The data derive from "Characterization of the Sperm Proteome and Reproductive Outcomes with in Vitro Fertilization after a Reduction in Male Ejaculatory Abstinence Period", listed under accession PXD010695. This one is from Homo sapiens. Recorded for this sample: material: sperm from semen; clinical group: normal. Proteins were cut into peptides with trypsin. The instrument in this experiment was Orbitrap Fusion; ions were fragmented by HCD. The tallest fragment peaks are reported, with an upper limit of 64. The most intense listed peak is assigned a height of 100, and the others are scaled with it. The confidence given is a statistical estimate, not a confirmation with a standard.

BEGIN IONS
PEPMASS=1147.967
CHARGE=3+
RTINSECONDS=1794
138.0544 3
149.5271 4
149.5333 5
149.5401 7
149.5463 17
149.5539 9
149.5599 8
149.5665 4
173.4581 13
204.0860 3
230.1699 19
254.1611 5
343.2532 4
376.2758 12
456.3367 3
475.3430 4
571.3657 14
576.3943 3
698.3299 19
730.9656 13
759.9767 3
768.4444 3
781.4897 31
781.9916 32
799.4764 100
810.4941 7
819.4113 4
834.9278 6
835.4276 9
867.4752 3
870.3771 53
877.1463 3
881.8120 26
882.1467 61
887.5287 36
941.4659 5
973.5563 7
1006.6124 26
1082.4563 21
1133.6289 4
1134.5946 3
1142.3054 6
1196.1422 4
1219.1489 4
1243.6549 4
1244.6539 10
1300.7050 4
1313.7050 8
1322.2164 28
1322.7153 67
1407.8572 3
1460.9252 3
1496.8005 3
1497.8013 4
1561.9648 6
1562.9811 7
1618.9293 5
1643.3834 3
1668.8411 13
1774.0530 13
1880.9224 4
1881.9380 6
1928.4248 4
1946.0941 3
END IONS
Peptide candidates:
  [TMT6plex]-LLDLDPRPTMDGDPDTPK[TMT6plex]PVSFTVK[TMT6plex]: almost certain, 99%
Elemental formula: C146[13C]12H256N33[15N]3O46S
Theoretical neutral mass: 3440.8834 Da
Share of listed intensity explained: 63%
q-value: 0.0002
Protein match: Cathelicidin antimicrobial peptide (CAMP, P49913)
Residues: 58-82
Organism: Homo sapiens
Measured neutral mass: 3440.879 Da
Stretches of unproven order: L4-D5, P6-D11, G12-D13, P14-D15, P17-K18, P19-V20, S21-F22
Explained peaks: 376.28 y1 | 475.34 y2 | 576.39 y3 | 810.49 y5 | 1006.61 y7 | 1460.93 y9 | 730.97 y9²⁺ | 1561.96 y10 | 781.49 y10²⁺ | 1774.05 y12 | 887.53 y12²⁺ | 1946.09 y14 | 973.56 y14²⁺ | 1322.22 y20²⁺ | 343.25 b1 | 456.34 b2 | 571.37 b3 | 799.48 b5 | 1496.80 b11 | 1668.84 b13 | 834.93 b13²⁺ | 1880.92 b15 | 1313.71 y20-NH3²⁺ | 254.16 PR internal | 698.33 PRPTMD internal | 768.44 PDTPK[TMT6plex] internal | 230.17 whole tag | 781.99 y10²⁺ 13C | 835.43 b13²⁺ 13C | 1322.72 y20²⁺ 13C | 1497.80 b11 13C | 1562.98 y10 13C | 1881.94 b15 13C